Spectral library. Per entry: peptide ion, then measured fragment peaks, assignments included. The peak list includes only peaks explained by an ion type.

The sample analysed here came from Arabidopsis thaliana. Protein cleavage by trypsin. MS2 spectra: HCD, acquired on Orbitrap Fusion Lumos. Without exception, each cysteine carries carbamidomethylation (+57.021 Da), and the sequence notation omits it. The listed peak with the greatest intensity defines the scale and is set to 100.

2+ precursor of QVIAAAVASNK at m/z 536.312
```
(129.102 100) y1-H2O
(147.113 37) y1
(200.140 76) a2
(210.124 29) b2-H2O
(228.134 43) b2
(324.193 31) b3-NH3
(419.226 32) y4
(518.295 29) y5
(527.307 84) prec-H2O^2
(589.332 47) y6
(660.369 62) y7
(731.406 70) y8
(844.490 80) y9
```
Estimated confidence: secure